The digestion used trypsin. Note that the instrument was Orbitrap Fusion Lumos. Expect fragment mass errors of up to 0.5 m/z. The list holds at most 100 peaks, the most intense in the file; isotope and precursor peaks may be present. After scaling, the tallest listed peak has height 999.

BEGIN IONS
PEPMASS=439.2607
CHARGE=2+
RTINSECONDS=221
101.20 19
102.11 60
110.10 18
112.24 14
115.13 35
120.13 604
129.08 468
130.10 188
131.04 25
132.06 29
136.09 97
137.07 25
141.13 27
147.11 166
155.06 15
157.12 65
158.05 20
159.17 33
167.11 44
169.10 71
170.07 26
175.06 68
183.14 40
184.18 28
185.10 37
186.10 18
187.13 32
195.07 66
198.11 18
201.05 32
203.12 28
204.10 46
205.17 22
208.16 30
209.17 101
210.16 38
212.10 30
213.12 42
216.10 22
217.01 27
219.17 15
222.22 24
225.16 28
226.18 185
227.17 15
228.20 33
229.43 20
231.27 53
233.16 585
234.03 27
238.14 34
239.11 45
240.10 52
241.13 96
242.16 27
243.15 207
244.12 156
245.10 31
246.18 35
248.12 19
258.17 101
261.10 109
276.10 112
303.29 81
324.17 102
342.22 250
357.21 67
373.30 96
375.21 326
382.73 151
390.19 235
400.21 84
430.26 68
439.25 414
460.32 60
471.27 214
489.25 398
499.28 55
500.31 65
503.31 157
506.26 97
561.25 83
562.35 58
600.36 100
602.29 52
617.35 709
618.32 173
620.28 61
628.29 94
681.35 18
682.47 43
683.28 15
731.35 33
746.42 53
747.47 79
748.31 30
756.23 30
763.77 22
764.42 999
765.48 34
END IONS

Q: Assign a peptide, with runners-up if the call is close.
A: IFNKVEK (99%)

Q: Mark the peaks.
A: 120.13 [immonium F] | 129.08 [y1-H2O] | 147.11 [y1] | 233.16 [a2] | 243.15 [b2-H2O] | 258.17 [y2-H2O] | 261.10 [b2] | 276.10 [y2] | 375.21 [y3 or b3] | 382.73 [y6(2+)] | 503.31 [y4 or b4] | 600.36 [y5-NH3] | 602.29 [b5] | 617.35 [y5] | 618.32 [y5 13C] | 731.35 [b6] | 746.42 [y6-H2O] | 764.42 [y6] | 765.48 [y6 13C]

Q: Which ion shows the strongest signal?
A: The identity of the m/z 764.42 peak is y6: the last 6 residues (FNKVEK), charge 1+.